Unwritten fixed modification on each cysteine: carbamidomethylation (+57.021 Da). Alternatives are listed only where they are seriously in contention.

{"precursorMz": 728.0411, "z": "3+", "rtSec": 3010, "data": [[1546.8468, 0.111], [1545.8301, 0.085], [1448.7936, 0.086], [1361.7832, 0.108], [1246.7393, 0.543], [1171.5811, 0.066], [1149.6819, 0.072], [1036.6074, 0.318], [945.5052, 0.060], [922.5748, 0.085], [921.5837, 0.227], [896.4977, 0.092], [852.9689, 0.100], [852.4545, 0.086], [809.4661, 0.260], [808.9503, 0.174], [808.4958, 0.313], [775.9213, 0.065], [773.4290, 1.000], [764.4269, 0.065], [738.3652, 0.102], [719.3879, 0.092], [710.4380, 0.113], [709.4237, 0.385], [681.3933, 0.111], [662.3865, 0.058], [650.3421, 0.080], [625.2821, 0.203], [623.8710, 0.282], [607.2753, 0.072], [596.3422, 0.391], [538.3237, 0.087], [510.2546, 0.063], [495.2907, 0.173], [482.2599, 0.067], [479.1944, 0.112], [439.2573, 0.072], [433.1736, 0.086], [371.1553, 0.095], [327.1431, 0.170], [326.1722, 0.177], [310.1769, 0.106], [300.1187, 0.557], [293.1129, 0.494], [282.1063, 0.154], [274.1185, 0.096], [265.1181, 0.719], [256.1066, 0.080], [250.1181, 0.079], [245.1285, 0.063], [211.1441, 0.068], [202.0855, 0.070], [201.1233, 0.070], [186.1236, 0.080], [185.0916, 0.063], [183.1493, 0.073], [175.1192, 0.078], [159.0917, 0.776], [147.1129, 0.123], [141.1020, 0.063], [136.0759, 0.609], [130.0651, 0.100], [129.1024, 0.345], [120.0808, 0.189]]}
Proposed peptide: YEWSAPSDPLDIVITGKYK (almost certain, 99%)
Elemental formula: C102H152N22O31
Error: +1.0 ppm
Cleavages seen: 16 of 18
Assigned peaks: 129.10 y1-H2O, 136.08 Imm-Y, 147.11 y1, 159.09 Imm-W, 183.15 int PL-CO, 185.09 int PS, 186.12 int GK, 211.14 int PL, 256.11 int WS-H2O, 265.12 a2, 274.12 int WS, 282.11 int PSD-H2O, 293.11 b2, 300.12 int PSD, 310.18 y2, 326.17 int DPL, 371.16 int APSD, 439.26 int PLDI, 479.19 b3, 495.29 y4, 510.25 int PSDPL, 538.32 int PLDIV, 596.34 y5, 623.87 y11++, 625.28 int PSDPLD, 681.39 y12++, 709.42 y6, 764.43 y14-H2O++, 773.43 y14++, 808.50 y7, 808.95 y15++, 852.45 y16++, 921.58 y8, 945.51 y17++, 1036.61 y9, 1149.68 y10, 1246.74 y11, 1361.78 y12, 1448.79 y13, 1545.83 y14, 1546.85 y14 M+1

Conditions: Experimental condition: run type: standard. For these spectra the fragmentation method was HCD. No biological sample was used; the peptides were synthesised.